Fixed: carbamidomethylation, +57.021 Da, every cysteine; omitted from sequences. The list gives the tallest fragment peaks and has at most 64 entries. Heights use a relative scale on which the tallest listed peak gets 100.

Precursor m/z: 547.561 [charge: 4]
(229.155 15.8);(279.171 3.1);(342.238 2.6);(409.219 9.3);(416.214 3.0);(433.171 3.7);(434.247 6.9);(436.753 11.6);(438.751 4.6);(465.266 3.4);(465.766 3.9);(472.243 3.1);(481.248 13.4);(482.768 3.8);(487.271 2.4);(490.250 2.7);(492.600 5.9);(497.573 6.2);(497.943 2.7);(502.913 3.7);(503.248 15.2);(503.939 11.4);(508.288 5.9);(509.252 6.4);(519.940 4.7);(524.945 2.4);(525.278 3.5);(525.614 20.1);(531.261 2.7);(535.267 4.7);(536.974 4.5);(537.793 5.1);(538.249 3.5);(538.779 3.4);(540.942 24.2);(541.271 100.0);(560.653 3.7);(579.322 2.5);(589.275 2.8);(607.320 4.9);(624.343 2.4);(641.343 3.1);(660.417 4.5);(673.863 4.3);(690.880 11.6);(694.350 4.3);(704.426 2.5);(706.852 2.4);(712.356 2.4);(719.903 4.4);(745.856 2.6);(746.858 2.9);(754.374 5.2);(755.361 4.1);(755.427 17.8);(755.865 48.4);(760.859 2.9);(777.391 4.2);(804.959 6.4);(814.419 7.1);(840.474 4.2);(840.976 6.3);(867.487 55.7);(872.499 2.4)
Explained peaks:
m/z 409.219: y_3
m/z 508.288: y_4
m/z 579.322: y_5
m/z 694.350: y_6
m/z 673.863: y_12++
m/z 487.271: y_13+++
m/z 804.959: b_14++
m/z 536.974: b_14+++
m/z 840.474: b_15++
m/z 560.653: b_15+++
m/z 840.976: b_15++ M+1
Candidate sequences:
#1 KIKETQLPRIQASDAVARY | 90%
Modifications: none
Calculated mass: 2186.2172 Da
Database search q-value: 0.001
From protein: DNA-directed RNA polymerases I, II, and III subunit RPABC1 (CHLRE_09g403219v5, A0A2K3DF68)
Residues: 156-174
Organism: Chlamydomonas reinhardtii
Neutral mass: 2186.215 Da

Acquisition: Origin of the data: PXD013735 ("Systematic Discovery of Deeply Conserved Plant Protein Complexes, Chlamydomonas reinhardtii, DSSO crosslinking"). Organism of origin: Chlamydomonas reinhardtii. Protease for the digest: chymotrypsin. Setup: Orbitrap Fusion Lumos, CID.